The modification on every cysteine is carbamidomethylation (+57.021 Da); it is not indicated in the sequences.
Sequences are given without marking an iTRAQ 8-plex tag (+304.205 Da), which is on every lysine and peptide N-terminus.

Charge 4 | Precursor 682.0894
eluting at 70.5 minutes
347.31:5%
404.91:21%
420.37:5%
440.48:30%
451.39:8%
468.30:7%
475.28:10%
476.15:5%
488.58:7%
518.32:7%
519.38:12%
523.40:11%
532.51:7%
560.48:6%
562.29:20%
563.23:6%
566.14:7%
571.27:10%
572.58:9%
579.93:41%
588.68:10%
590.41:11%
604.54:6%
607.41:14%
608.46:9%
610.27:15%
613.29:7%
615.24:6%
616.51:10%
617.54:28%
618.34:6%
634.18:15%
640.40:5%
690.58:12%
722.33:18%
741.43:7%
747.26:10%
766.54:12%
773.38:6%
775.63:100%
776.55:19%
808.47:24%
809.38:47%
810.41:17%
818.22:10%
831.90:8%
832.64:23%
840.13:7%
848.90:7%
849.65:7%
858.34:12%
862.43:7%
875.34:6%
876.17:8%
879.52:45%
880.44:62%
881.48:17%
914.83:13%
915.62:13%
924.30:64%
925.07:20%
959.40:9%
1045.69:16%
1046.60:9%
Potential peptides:
1. DVAW[+31.9898]APSIGLPTSTIASCSQDGR 0.85
Chemical formula: C108[13C]7H185N32[15N]O41S
Monoisotopic mass: 2724.3332 Da
Backbone bonds with an ion: 15 of 22
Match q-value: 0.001
Precursor neutral mass: 2724.328 Da
Residues the ladder does not order: P6-S7, P11-I15, D21-R23
Peak labels:
347.31:5% "y3"
404.91:21% "unassigned"
420.37:5% "b1"
440.48:30% "unassigned"
451.39:8% "unassigned"
468.30:7% "unassigned"
475.28:10% "y4"
476.15:5% "unassigned"
488.58:7% "unassigned"
518.32:7% "unassigned"
519.38:12% "b2"
523.40:11% "unassigned"
532.51:7% "unassigned"
560.48:6% "unassigned"
562.29:20% "y5"
563.23:6% "y5 13C"
566.14:7% "unassigned"
571.27:10% "unassigned"
572.58:9% "unassigned"
579.93:41% "unassigned"
588.68:10% "unassigned"
590.41:11% "b3"
604.54:6% "unassigned"
607.41:14% "unassigned"
608.46:9% "unassigned"
610.27:15% "unassigned"
613.29:7% "unassigned"
615.24:6% "unassigned"
616.51:10% "unassigned"
617.54:28% "unassigned"
618.34:6% "unassigned"
634.18:15% "unassigned"
640.40:5% "unassigned"
690.58:12% "y13(2+)"
722.33:18% "y6"
741.43:7% "unassigned"
747.26:10% "y14(2+)"
766.54:12% "y15-H2O(2+)"
773.38:6% "unassigned"
775.63:100% "y15(2+)"
776.55:19% "unassigned"
808.47:24% "b4"
809.38:47% "y7"
810.41:17% "y7 13C"
818.22:10% "unassigned"
831.90:8% "y16(2+)"
832.64:23% "unassigned"
840.13:7% "unassigned"
848.90:7% "unassigned"
849.65:7% "unassigned"
858.34:12% "unassigned"
862.43:7% "y8-H2O"
875.34:6% "unassigned"
876.17:8% "unassigned"
879.52:45% "b5"
880.44:62% "y8"
881.48:17% "y8 13C"
914.83:13% "unassigned"
915.62:13% "unassigned"
924.30:64% "y18(2+)"
925.07:20% "unassigned"
959.40:9% "b16(2+) or y19(2+)"
1045.69:16% "unassigned"
1046.60:9% "unassigned"

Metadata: Sample species: Rattus rattus. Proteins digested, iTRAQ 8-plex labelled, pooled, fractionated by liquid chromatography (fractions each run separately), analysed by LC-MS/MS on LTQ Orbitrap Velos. Sample details: material: INS-1E insulinoma cells; strain: INS-1E. For digestion, trypsin was used. Measured on LTQ Orbitrap Velos (CID). The fragment scans are low resolution (about ±0.5 m/z).